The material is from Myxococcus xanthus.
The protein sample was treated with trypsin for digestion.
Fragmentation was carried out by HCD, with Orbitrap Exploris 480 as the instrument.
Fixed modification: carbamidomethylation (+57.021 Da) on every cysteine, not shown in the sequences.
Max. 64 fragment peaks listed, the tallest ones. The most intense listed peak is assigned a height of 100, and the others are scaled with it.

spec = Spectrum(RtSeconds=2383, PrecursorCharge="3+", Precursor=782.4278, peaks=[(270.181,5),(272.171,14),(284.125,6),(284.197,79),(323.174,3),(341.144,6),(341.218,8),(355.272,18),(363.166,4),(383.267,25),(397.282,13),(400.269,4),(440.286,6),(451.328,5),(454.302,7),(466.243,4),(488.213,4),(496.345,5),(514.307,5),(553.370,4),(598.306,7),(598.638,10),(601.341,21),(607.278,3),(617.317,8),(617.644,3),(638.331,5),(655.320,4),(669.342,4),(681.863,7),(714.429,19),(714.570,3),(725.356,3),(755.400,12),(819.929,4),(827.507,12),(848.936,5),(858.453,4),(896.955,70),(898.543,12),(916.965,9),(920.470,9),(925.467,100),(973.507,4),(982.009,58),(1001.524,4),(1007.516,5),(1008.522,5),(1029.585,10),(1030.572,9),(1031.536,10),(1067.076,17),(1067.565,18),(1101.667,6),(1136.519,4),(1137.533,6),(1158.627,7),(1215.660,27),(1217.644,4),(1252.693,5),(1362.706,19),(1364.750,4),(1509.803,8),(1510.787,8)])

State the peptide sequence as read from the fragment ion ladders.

Given a precursor m/z of 782.4278 and a charge of 3+, the neutral mass equals 2344.262 Da.

We read the y series from the C-terminus, starting from water plus a proton (19.018):
y2 272.171: +253.153 = a gap that may be P + R (this step gives no order)
y3 400.269: +128.098 = K
y4 514.307: +114.038 = N
y5 601.341: +87.034 = S
y6 714.429: +113.088 = L/I
y7 827.507: +113.078 = L/I
y8 898.543: +71.036 = A
y9 1029.585: +131.042 = M
y10 1158.627: +129.042 = E
y11 1215.660: +57.033 = G
y13 1509.803: +294.143 = perhaps F + F
Intact peptide (MH+) less the final y ion: 835.47 = a gap, left open

b ions in order from the N-terminus, measured from a proton (1.007):
b ion 284.197: +283.190 = a gap, left open
b ion 383.267: +99.070 = V
b ion 496.345: +113.078 = L/I
b ion 553.370: +57.025 = G

Across the two ladders, b 553.370 to the complement of y 1509.803: 283.10 = a gap, left open

That gives {283.190}VLG{283.10}{294.143}GEMALLSNK{253.153}; these steps do not settle the rest. Mass does not tell L from I, so L stands for either.

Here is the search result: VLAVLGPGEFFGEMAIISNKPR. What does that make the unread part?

283.190: VLA, 283.190 by calculation
283.10: PGE, 283.117 by calculation
294.143: FF, 294.137 by calculation
253.153: PR, 253.154 by calculation
Its calculated mass is 2344.261 Da, and the precursor gives 2344.262.

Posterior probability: 99%
Ions assigned:
ion	m/z
y17++	925.47
b3	284.20
y16++	896.96
y18++	982.01
y11	1215.66
b4	383.27
y5	601.34
y12	1362.71
y6	714.43
a4	355.27
y20++	1067.08
y2	272.17
int LAVL	397.28
y8	898.54
y13++	755.40
y7	827.51
y9	1029.59
y19++	1031.54
y17-NH3++	916.97
y13	1509.80
int AVLG	341.22
y10	1158.63
y12++	681.86
int PGE	284.13
int GPGE	341.14
int VLG	270.18
y4	514.31
b5	496.35
y14++	819.93
b6	553.37
y18-NH3++	973.51
y3	400.27